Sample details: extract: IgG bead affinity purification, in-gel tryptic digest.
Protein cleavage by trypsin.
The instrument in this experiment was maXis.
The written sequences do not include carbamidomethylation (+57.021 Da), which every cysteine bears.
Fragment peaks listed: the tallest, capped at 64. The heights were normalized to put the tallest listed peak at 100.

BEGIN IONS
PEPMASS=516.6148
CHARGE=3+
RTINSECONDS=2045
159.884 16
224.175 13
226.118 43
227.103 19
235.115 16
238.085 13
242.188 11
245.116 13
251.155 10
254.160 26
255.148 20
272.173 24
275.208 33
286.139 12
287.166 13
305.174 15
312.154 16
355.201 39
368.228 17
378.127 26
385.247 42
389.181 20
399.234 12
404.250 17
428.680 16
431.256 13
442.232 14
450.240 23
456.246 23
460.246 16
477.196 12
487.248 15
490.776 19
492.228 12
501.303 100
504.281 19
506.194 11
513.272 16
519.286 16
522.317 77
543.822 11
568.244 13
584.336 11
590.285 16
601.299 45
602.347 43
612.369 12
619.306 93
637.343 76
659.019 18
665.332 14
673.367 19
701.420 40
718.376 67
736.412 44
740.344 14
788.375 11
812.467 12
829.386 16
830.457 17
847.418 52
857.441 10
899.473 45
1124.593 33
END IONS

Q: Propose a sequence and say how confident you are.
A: KIDFDVEVTPEKK
Estimated confidence: 0.99

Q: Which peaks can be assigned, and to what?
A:
224.18 b2-H2O
242.19 b2
251.16 y4^2
275.21 y2
378.13 int. DFD
404.25 y3
456.25 int. TPEK
477.20 int. DFDV
487.25 b4-NH3
501.30 y4
504.28 b4
584.34 y5-H2O
601.30 b5-H2O
602.35 y5
619.31 b5
701.42 y6
718.38 b6
830.46 y7
847.42 b7
Probably mixed in: AIIKPQYVDHIPR (3+, m/z 517.30): y2 272.17, y4 522.32, y5 637.34, y6 736.41, y7 899.47